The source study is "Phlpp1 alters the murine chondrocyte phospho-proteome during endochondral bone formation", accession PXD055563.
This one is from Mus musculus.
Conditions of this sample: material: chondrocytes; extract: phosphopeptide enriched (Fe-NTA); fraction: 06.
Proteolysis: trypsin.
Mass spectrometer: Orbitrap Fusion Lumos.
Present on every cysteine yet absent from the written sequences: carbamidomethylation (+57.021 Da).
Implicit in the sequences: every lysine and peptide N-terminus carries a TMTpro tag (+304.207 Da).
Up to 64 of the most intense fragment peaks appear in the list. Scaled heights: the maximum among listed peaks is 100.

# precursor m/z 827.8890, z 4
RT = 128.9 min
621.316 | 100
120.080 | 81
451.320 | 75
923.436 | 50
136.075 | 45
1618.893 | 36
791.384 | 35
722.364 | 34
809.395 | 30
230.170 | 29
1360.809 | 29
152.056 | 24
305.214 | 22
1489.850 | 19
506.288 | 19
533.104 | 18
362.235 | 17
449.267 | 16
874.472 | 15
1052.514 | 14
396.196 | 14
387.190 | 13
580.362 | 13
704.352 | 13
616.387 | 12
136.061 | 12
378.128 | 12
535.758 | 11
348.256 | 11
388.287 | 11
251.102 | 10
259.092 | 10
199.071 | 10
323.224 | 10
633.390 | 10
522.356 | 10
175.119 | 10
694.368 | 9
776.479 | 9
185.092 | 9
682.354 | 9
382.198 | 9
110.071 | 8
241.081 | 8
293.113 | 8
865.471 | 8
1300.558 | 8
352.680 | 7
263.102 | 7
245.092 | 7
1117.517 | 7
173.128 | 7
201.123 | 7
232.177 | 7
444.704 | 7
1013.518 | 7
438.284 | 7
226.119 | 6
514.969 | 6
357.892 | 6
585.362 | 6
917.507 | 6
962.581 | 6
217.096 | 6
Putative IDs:
1. GSGDTSNFDDYEEEEIRVS[Phospho]ITEK [55%]
2. GSGDTSNFDDYEEEEIRVSIT[Phospho]EK [45%]
Peak assignments (first sequence): 120.080 -> immonium F; 136.075 -> immonium Y; 241.081 -> internal-EE-H2O; 259.092 -> internal-EE; 263.102 -> internal-FD; 293.113 -> internal-YE; 305.214 -> tag ion; 362.235 -> b1; 378.128 -> internal-FDD; 449.267 -> b2; 451.320 -> y1; 506.288 -> b3; 580.362 -> y2; 616.387 -> y8-H3PO4(2+); 621.316 -> b4; 694.368 -> a5; 704.352 -> b5-H2O; 722.364 -> b5; 776.479 -> y4-H2O; 791.384 -> b6-H2O; 809.395 -> b6; 874.472 -> y12-H3PO4(2+); 923.436 -> b7; 962.581 -> y6-H3PO4; 1013.518 -> y14-H3PO4(2+); 1300.558 -> b10; 1360.809 -> y9-H3PO4; 1489.850 -> y10-H3PO4; 1618.893 -> y11-H3PO4